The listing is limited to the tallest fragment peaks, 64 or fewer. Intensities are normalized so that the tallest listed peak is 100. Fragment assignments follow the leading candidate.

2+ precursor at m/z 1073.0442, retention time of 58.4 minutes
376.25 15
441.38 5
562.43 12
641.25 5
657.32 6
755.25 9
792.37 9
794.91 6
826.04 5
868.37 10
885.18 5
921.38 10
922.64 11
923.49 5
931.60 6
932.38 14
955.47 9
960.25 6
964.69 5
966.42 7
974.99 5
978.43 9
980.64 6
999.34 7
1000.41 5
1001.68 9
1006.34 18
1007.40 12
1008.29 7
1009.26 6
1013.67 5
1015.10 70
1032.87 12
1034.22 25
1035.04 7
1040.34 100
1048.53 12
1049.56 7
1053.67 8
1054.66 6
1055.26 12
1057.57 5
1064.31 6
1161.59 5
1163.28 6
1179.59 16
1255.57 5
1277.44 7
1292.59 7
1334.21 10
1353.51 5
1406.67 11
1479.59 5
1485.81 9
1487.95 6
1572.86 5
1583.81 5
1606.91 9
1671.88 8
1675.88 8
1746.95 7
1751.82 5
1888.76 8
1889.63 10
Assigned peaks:
m/z 376.25: y1
m/z 562.43: y3
m/z 792.37: y5
m/z 921.38: y6
m/z 978.43: y7
m/z 1179.59: y9
m/z 1292.59: y10
m/z 1406.67: y11
m/z 1606.91: y13
m/z 966.42: b7
m/z 1053.67: b8
m/z 1353.51: b11
m/z 1583.81: b13
m/z 1161.59: y9-H2O
m/z 794.91: y13-H2O 2+
m/z 1675.88: y14-H3PO4
m/z 1746.95: y15-H3PO4
m/z 441.38: b3-H3PO4
m/z 641.25: b5-H3PO4
m/z 755.25: b6-H3PO4
m/z 868.37: b7-H3PO4
m/z 955.47: b8-H3PO4
m/z 1255.57: b11-H3PO4
m/z 1485.81: b13-H3PO4
m/z 1572.86: b14-H3PO4
m/z 1671.88: b15-H3PO4
m/z 1751.82: b15-H2O
m/z 1054.66: b8 13C
Candidates:
1) [TMT6plex]-AAS[Phospho]SLNLSNGETESVK[TMT6plex]: moderate, 70%
2) [TMT6plex]-AASS[Phospho]LNLSNGETESVK[TMT6plex]: very low, 25%
Same sequence; the site is what is uncertain.
Neutral mass: 2144.074 Da

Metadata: Sample from Homo sapiens. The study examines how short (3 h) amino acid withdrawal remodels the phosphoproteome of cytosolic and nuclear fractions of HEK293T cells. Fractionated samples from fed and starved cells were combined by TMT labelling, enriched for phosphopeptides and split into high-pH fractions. The sample was digested using trypsin. Instrument: Orbitrap Fusion Lumos, CID. Fragment tolerance: 0.5 m/z.